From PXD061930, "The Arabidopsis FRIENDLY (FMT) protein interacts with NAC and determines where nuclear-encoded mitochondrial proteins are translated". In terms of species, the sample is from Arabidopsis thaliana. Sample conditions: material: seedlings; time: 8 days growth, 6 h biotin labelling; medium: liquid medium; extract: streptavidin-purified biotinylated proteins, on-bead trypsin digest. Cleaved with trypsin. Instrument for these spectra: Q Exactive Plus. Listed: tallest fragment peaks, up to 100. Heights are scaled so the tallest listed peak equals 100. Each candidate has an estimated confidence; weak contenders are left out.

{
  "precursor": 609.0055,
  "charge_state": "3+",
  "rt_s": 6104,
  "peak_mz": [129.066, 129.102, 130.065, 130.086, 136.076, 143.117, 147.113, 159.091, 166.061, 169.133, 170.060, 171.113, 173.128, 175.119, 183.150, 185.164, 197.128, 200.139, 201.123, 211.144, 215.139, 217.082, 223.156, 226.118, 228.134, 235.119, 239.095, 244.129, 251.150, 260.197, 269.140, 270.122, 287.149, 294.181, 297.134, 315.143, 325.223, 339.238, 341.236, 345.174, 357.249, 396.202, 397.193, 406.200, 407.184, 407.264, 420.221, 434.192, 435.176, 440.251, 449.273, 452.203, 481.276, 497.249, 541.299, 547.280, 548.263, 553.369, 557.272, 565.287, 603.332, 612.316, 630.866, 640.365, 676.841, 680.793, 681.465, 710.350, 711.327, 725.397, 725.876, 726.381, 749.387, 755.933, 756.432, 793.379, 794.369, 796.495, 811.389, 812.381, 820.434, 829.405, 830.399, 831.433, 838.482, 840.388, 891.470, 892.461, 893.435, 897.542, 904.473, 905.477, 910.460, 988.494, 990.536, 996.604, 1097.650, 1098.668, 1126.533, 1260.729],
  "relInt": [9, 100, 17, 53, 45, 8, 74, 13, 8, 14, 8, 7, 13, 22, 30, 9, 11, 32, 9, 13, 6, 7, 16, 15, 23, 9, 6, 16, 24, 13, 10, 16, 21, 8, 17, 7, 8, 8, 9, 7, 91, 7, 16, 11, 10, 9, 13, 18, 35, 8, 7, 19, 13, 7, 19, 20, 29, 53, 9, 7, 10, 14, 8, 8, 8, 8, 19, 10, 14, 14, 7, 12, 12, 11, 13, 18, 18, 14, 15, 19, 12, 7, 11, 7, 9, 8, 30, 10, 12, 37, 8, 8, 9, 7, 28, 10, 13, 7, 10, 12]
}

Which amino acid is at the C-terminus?
K = lysine.

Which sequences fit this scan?
QWHLYTVTDKPVPIK (confidence 0.99)

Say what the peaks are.
129.102: y1-18 | 130.086: y1-17 | 136.076: immonium Y | 147.113: y1 | 159.091: immonium W | 169.133: internal PV-28 | 173.128: internal TV-28 | 183.150: internal PI-28 | 197.128: internal PV | 201.123: internal TV | 211.144: internal PI | 217.082: internal TD | 223.156: internal HL-28 | 244.129: internal DK | 251.150: internal HL | 260.197: y2 | 287.149: a2 | 294.181: internal PVP | 297.134: b2-18 | 315.143: b2 | 325.223: internal KPV | 339.238: y3-18 | 341.236: y6(2+) | 345.174: internal TDK | 357.249: y3 | 406.200: b6-18(2+) | 407.264: internal PVPI | 434.192: b3-18 | 435.176: b3-17 | 440.251: internal DKPV | 449.273: y8(2+) | 452.203: b3 | 547.280: b4-18 | 548.263: b4-17 | 553.369: y5 | 565.287: b4 | 603.332: parent-17(3+) | 630.866: y11(2+) | 676.841: b11-17(2+) | 681.465: y6 | 711.327: b5-17 | 725.876: b12-18(2+) | 726.381: b12-18(2+)+i | 755.933: y13(2+) | 756.432: y13(2+)+i | 796.495: y7 | 811.389: b6-18 | 829.405: b6 | 831.433: b14-17(2+) | 897.542: y8 | 910.460: b7-18 | 996.604: y9 | 1097.650: y10 | 1126.533: b9-18 | 1260.729: y11

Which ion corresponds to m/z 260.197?
The ion y2 gives the peak at m/z 260.197; it corresponds to the last 2 residues (IK), charge 1+.

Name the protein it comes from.
Acetyl-CoA carboxylase 1 (ACC1, Q38970), residues 1289 to 1303; number of other genes with the same peptide: 3.